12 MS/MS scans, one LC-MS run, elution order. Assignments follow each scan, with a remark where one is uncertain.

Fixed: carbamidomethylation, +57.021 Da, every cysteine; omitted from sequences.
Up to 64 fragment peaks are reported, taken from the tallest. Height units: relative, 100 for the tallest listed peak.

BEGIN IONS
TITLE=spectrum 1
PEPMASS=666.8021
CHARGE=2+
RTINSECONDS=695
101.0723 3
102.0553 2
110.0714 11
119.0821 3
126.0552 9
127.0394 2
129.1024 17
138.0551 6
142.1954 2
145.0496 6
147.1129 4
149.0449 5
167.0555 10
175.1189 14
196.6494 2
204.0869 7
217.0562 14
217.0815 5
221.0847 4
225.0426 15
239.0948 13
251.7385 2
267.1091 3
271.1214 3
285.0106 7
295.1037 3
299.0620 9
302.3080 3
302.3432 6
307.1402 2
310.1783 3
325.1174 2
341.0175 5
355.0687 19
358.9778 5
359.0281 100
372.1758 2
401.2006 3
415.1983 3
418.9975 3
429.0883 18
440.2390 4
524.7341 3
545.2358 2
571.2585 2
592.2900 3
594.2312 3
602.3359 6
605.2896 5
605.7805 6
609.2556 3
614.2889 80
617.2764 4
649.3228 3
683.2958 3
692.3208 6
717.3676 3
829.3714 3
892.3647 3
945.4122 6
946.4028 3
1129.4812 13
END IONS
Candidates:
1. IEEMHHDQHR with an M+1 precursor: more likely than not
Precursor neutral mass: 1331.590 Da (M+1 peak)
Explained peaks:
y1	175.1189
y3	440.2390
y5	692.3208
y6	829.3714
y6(2+)	415.1983
y8(2+)	545.2358
b3	372.1758
b7	892.3647
Q immonium	101.0723
E immonium	102.0553
H immonium	110.0714

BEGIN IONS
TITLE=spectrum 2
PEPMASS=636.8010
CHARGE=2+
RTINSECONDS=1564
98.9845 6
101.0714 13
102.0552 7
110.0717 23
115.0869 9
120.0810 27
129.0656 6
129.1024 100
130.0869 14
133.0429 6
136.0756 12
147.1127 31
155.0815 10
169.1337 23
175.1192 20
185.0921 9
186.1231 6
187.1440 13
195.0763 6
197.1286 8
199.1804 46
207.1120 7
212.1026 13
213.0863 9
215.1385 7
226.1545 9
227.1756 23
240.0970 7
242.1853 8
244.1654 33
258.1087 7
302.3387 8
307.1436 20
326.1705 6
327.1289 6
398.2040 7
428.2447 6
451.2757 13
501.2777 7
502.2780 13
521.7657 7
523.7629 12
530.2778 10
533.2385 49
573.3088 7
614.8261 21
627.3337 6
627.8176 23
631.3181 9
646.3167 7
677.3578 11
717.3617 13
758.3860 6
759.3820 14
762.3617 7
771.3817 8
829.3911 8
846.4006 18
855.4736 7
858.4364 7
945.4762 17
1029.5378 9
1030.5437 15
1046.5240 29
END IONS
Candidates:
1. DGGPVEALPECK with an M+1 precursor: almost certain
Share of listed intensity explained: 34%
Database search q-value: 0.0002
Precursor neutral mass: 1271.587 Da (M+1 peak)
Explained peaks:
y1	147.1127
y2	307.1436
y4	533.2385
y5	646.3167
y6	717.3617
y7	846.4006
y8	945.4762
y9(2+)	521.7657
b4	327.1289
y1-18	129.1024
y1-17	130.0869
int GGP	212.1026
int PVE	326.1705
E immonium	102.0552
C(cam) immonium	133.0429

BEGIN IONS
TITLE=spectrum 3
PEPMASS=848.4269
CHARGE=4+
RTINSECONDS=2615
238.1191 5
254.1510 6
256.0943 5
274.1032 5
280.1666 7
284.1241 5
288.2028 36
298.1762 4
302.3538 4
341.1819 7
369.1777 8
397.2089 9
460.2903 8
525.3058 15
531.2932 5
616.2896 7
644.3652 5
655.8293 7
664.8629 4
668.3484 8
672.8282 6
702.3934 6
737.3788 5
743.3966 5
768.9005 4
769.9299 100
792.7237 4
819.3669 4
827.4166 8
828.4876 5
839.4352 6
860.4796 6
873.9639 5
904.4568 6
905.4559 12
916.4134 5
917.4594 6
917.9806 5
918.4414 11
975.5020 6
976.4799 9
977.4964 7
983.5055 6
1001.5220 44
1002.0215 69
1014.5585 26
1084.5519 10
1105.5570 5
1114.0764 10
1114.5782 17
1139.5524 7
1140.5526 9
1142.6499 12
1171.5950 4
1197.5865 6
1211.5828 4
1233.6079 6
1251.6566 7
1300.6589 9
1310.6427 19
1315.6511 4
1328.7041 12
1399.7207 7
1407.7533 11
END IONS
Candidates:
1. EGSIMTDSIIN(deam)PQPASPIHVTSHDLATDTAIR with an M+2 precursor: about even
2. EGSIMTDSIINPQPASPIHVTSHDLATDTAIR with an M+3 precursor: less likely
3. EGSIMTDSIINPQ(deam)PASPIHVTSHDLATDTAIR with an M+2 precursor: less likely
Precursor neutral mass: 3389.678 Da (M+2 peak)
Explained peaks for the first candidate:
y2	288.2028
y4	460.2903
y8	860.4796
y9	975.5020
y12	1300.6589
y13	1399.7207
y14(2+)	768.9005
y16(2+)	873.9639
y17(2+)	917.4594
y19(2+)	1001.5220
y21(2+)	1114.0764
y22(2+)	1171.5950
b3	274.1032
y21-17(2+)	1105.5570
b3-18	256.0943
b4-18	369.1777
b9-18	916.4134
int SPI-18	280.1666
int SPI	298.1762
y19(2+)+i	1002.0215
y21(2+)+i	1114.5782

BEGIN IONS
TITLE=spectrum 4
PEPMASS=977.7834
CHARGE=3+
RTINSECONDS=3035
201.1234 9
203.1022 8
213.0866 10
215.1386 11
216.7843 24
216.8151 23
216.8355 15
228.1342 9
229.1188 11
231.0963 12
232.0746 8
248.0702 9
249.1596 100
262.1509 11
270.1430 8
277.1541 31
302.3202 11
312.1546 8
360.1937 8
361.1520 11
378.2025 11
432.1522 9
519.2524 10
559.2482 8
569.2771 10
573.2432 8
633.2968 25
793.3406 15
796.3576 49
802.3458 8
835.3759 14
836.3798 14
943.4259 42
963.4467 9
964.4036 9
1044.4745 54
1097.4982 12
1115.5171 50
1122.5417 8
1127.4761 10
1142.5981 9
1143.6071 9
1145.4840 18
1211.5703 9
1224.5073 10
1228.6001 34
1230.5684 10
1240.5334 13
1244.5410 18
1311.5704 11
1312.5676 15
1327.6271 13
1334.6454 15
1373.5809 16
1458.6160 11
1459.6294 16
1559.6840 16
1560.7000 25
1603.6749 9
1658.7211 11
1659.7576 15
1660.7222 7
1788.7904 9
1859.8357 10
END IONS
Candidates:
1. GIDAEGHTSNYVETEVLATFYNEQSR with an M+1 precursor: highly likely
Share of listed intensity explained: 45%
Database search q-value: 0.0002
Precursor neutral mass: 2930.328 Da (M+1 peak)
Explained peaks:
y2	262.1509
y4	519.2524
y5	633.2968
y6	796.3576
y7	943.4259
y8	1044.4745
y9	1115.5171
y10	1228.6001
b11	1145.4840
b11(2+)	573.2432
b12	1244.5410
b13	1373.5809
b15	1603.6749
b15(2+)	802.3458
y9-18	1097.4982
y10-17	1211.5703
y14-17(2+)	835.3759
b10-18	964.4036
b11-18	1127.4761
b15-18(2+)	793.3406
int ID-28	201.1234
int ET-28	203.1022
int ET-18	213.0866
int ID	229.1188
int ET	231.0963

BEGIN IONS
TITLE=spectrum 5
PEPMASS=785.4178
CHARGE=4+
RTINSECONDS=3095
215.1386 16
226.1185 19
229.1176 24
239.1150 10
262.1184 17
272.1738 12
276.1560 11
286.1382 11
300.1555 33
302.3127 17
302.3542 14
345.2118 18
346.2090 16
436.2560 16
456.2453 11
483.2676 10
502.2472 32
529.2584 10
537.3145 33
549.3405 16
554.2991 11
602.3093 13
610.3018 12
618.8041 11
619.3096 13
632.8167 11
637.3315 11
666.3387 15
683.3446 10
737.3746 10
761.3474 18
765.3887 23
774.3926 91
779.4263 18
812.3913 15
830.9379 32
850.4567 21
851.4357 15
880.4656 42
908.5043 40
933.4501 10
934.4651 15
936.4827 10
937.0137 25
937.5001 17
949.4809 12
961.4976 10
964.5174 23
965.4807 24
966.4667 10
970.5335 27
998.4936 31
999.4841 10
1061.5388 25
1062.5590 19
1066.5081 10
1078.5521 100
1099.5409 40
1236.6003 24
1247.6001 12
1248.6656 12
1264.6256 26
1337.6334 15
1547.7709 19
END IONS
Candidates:
1. IPPQLTEANNWLVLPLTHTSVEEAHQAK with an M+2 precursor: almost certain
Share of listed intensity explained: 59%
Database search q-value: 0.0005
Precursor neutral mass: 3137.642 Da (M+2 peak)
Explained peaks:
y3	346.2090
y4	483.2676
y5	554.2991
y6	683.3446
y7	812.3913
y9	998.4936
y10	1099.5409
y11	1236.6003
y11(2+)	618.8041
y12	1337.6334
y14	1547.7709
y14(2+)	774.3926
y15(2+)	830.9379
y16(2+)	880.4656
y17(2+)	937.0137
b4	436.2560
b5	549.3405
b7	779.4263
b8	850.4567
b9	964.5174
b10	1078.5521
b11	1264.6256
y14-18(2+)	765.3887
b10-17	1061.5388
b11-17	1247.6001
int LT	215.1386
int PQ	226.1185
int VE	229.1176
int TH	239.1150
int PLTHTS	637.3315
y11(2+)+i	619.3096

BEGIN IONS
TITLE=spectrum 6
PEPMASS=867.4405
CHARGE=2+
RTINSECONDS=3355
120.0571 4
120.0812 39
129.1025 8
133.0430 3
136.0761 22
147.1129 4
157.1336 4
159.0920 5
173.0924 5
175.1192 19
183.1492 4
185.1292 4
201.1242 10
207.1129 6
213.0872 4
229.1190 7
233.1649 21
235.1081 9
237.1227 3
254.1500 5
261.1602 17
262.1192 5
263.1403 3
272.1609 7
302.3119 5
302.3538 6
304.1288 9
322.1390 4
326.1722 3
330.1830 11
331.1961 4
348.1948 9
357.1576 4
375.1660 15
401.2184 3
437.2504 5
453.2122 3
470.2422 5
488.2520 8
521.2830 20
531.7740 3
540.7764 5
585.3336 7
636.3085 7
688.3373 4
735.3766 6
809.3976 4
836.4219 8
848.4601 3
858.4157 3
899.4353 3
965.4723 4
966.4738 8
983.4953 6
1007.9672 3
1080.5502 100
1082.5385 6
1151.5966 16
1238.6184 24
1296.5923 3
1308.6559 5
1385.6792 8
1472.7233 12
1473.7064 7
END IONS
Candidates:
1. LFSFSAPFTVDQAFR with an M+1 precursor: almost certain
Share of listed intensity explained: 65%
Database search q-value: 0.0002
Precursor neutral mass: 1732.866 Da (M+1 peak)
Explained peaks:
y1	175.1192
y4	521.2830
y5	636.3085
y6	735.3766
y7	836.4219
y8	983.4953
y9	1080.5502
y9(2+)	540.7764
y10	1151.5966
y11	1238.6184
y12	1385.6792
y13	1472.7233
b2	261.1602
b3	348.1948
y8-18	965.4723
y8-17	966.4738
y9-18(2+)	531.7740
b3-18	330.1830
a2	233.1649
precursor-17(2+)	858.4157
int TV	201.1242
int FS-28	207.1129
int FS	235.1081
int SFS-18	304.1288
int SFS	322.1390
F immonium	120.0812

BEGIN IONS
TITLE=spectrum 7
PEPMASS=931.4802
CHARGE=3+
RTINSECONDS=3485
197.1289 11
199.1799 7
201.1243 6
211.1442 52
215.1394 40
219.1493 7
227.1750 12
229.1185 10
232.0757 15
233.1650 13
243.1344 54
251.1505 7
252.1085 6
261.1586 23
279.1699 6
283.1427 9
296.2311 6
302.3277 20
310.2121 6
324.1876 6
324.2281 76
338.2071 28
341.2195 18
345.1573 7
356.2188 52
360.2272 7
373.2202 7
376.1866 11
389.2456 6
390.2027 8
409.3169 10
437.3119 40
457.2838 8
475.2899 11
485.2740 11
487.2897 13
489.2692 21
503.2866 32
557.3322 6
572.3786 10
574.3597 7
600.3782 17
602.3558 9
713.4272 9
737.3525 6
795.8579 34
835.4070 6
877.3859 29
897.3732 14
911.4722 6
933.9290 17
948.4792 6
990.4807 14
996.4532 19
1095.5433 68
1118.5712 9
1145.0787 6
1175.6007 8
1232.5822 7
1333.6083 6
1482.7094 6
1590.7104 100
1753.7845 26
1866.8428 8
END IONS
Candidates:
1. EILFVPIIIYPCTHVVCSTCIEK with an M+1 precursor: almost certain
Share of listed intensity explained: 78%
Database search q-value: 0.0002
Precursor neutral mass: 2791.419 Da (M+1 peak)
Explained peaks:
y3	389.2456
y6	737.3525
y7	897.3732
y8	996.4532
y10	1232.5822
y11	1333.6083
y13	1590.7104
y13(2+)	795.8579
y14	1753.7845
y14(2+)	877.3859
y15	1866.8428
y15(2+)	933.9290
y16(2+)	990.4807
y18(2+)	1095.5433
y19(2+)	1145.0787
b2	243.1344
b3	356.2188
b4	503.2866
b5	602.3558
b3-18	338.2071
b4-18	485.2740
a2	215.1394
a4	475.2899
a5	574.3597
int VP	197.1289
int IL-28	199.1799
int PI	211.1442
int IL	227.1750
int LF-28	233.1650
int LF	261.1586
int VPI	310.2121
int PII	324.2281
int LFV	360.2272
int PIII	437.3119
int LFVP	457.2838
int IIYP	487.2897
int PIIIY	600.3782

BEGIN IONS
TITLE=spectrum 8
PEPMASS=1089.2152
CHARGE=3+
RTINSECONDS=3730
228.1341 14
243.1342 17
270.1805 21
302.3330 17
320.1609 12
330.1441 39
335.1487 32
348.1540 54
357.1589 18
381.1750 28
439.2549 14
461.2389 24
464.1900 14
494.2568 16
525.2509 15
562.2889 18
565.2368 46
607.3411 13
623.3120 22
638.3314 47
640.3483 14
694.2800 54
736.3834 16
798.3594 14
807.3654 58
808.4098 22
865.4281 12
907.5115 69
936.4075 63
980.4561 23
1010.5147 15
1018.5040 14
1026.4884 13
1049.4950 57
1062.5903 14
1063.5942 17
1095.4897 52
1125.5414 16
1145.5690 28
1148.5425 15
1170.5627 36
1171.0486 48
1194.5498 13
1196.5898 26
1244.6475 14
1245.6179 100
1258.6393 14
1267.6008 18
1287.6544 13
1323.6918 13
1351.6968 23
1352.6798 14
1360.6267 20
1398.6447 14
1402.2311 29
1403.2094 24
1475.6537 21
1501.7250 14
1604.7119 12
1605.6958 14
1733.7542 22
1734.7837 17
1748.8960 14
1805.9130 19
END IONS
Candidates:
1. AVVPAPM(ox)QLPPADILEEDDPVLEIETECR with an M+3 precursor: highly likely
Share of listed intensity explained: 43%
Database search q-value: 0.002
Precursor neutral mass: 3264.624 Da (M+3 peak)
Explained peaks:
y2	335.1487
y3	464.1900
y4	565.2368
y5	694.2800
y6	807.3654
y7	936.4075
y8	1049.4950
y8(2+)	525.2509
y9	1148.5425
y10	1245.6179
y10(2+)	623.3120
y11	1360.6267
y12	1475.6537
y13	1604.7119
y14	1733.7542
y16(2+)	980.4561
y20(2+)	1170.5627
b3	270.1805
int PPAD	381.1750
int PVLE	439.2549
int PPADI	494.2568
int PPADIL	607.3411

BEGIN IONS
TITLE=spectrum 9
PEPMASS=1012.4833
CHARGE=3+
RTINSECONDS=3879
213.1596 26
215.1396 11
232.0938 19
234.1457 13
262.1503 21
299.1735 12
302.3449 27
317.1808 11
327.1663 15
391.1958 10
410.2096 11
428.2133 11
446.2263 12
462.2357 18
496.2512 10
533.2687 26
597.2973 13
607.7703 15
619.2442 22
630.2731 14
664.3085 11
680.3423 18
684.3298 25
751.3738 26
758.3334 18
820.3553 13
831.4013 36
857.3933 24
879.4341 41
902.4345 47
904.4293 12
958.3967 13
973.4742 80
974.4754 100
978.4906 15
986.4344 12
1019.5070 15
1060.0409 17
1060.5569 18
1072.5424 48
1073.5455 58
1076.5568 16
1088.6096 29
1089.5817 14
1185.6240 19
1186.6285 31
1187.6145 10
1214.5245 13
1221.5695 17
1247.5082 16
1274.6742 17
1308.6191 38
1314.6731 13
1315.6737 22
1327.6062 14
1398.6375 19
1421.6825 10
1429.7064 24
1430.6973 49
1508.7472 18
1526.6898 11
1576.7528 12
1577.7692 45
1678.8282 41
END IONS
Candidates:
1. HMDFVGAVENNLAQSLSDQVQAFAAESR with an M+1 precursor: almost certain
Share of listed intensity explained: 32%
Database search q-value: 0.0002
Precursor neutral mass: 3034.428 Da (M+1 peak)
Explained peaks:
y2	262.1503
y3	391.1958
y4	462.2357
y5	533.2687
y6	680.3423
y7	751.3738
y8	879.4341
y9	978.4906
y11	1221.5695
y12	1308.6191
y13	1421.6825
y14	1508.7472
b5	630.2731
b7	758.3334
b8	857.3933
b9	986.4344
b11	1214.5245
b11(2+)	607.7703
b12	1327.6062
b12(2+)	664.3085
b13	1398.6375
b14	1526.6898
y17-17(2+)	902.4345
int NLA	299.1735

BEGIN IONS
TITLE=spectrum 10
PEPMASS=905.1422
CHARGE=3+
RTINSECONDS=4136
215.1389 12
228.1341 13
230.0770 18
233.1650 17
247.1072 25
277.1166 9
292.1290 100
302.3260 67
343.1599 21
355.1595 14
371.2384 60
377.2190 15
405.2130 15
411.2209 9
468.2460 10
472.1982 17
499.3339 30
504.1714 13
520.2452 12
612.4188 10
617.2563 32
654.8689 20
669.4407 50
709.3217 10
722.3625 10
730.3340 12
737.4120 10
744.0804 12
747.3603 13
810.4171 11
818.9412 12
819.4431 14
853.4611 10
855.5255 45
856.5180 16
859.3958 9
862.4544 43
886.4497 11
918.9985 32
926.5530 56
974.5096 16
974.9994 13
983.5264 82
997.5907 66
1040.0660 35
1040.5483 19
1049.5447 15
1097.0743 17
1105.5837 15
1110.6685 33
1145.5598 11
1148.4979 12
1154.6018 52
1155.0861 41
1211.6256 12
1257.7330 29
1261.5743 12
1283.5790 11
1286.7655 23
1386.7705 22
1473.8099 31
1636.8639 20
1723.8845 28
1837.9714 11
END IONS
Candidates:
1. SGFIDNIELSYSEFLAAWGLKPVR with an M+1 precursor: almost certain
Share of listed intensity explained: 73%
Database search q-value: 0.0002
Precursor neutral mass: 2712.405 Da (M+1 peak)
Explained peaks:
y3	371.2384
y4	499.3339
y5	612.4188
y6	669.4407
y7	855.5255
y8	926.5530
y9	997.5907
y10	1110.6685
y11	1257.7330
y12	1386.7705
y13	1473.8099
y13(2+)	737.4120
y14	1636.8639
y14(2+)	818.9412
y15	1723.8845
y15(2+)	862.4544
y16(2+)	918.9985
y17(2+)	983.5264
y18(2+)	1040.0660
y19(2+)	1097.0743
y20(2+)	1154.6018
b3	292.1290
b4	405.2130
b5	520.2452
b7	747.3603
y14-17(2+)	810.4171
y15-18(2+)	853.4611
y17-18(2+)	974.5096
y17-17(2+)	974.9994
b6-17	617.2563
b7-17	730.3340
b8-17	859.3958
b22-17(2+)	1211.6256
a4	377.2190
int NI	228.1341
int DN	230.0770
int EF	277.1166
int IDN	343.1599
int DNIE	472.1982
y14(2+)+i	819.4431

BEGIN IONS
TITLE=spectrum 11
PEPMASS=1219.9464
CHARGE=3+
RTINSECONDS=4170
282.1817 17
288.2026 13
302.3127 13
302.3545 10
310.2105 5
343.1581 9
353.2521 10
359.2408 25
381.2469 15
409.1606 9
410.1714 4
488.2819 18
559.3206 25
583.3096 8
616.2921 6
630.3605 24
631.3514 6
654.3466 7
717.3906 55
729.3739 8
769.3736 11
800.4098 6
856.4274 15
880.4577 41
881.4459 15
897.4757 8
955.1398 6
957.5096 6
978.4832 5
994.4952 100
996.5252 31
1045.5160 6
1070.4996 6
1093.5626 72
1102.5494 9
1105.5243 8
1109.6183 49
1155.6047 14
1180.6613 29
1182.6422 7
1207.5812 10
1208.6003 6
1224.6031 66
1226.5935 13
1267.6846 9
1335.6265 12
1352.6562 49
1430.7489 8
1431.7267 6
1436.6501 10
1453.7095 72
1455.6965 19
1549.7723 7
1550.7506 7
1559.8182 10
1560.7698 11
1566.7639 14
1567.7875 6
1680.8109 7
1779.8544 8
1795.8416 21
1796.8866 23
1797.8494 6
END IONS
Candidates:
1. APLVSDADKVIASYESTIDNLTQMVNYSAAEALR with an M+2 precursor: almost certain
Share of listed intensity explained: 75%
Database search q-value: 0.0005
Precursor neutral mass: 3656.817 Da (M+2 peak)
Explained peaks:
y2	288.2026
y3	359.2408
y4	488.2819
y5	559.3206
y6	630.3605
y7	717.3906
y8	880.4577
y9	994.4952
y10	1093.5626
y11	1224.6031
y12	1352.6562
y13	1453.7095
y15	1680.8109
y16	1795.8416
b3	282.1817
b4	381.2469
b6	583.3096
b7	654.3466
b8	769.3736
b9	897.4757
b10	996.5252
b11	1109.6183
b12	1180.6613
b13	1267.6846
b14	1430.7489
b15	1559.8182
b20(2+)	1045.5160
y11-17	1207.5812
y12-17	1335.6265
y14-17	1549.7723
a4	353.2521
int PLV	310.2105
int IDN	343.1581

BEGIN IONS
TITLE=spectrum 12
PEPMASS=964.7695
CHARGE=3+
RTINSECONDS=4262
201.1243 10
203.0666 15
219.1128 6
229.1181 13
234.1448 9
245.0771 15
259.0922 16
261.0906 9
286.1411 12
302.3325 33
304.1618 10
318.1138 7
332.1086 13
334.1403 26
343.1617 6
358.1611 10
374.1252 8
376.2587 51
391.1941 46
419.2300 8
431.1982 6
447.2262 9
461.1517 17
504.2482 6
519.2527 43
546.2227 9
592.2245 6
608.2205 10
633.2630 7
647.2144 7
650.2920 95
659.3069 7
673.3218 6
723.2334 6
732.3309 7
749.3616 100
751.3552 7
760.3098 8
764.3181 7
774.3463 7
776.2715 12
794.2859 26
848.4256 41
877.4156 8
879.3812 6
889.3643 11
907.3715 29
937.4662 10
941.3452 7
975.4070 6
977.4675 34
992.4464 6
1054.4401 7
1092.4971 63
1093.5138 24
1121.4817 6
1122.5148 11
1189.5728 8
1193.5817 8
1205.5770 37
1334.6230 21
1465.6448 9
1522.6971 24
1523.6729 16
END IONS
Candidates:
1. SDEEFDAIFADLGM(ox)ELDEVVMQSER with an M+1 precursor: highly likely
Share of listed intensity explained: 68%
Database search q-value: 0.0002
Precursor neutral mass: 2891.287 Da (M+1 peak)
Explained peaks:
y2	304.1618
y3	391.1941
y4	519.2527
y5	650.2920
y6	749.3616
y7	848.4256
y8	977.4675
y9	1092.4971
y10	1205.5770
y11	1334.6230
b2	203.0666
b3	332.1086
b4	461.1517
b5	608.2205
b7	794.2859
b8	907.3715
b9	1054.4401
y5-17	633.2630
y6-17	732.3309
y11-17(2+)	659.3069
b7-18	776.2715
b8-18	889.3643
int DL-28	201.1243
int FA	219.1128
int DL	229.1181
int DE	245.0771
int EE	259.0922
int DLG	286.1411
int FDA	334.1403
int ELD	358.1611
int FDAI	447.2262

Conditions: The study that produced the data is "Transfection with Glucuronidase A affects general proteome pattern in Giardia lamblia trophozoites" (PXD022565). In terms of species, the sample is from Giardia duodenalis assemblage B. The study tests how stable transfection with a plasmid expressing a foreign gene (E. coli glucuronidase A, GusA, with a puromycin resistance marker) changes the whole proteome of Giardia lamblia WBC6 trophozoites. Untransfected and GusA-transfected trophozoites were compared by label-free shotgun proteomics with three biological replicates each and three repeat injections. The sample: strain: WBC6; material: trophozoites; genotype: wild type (untransfected); medium: modified TYI-S-33. For digestion, trypsin was used. The fragmentation method was HCD, and the measurements were made on Q Exactive HF.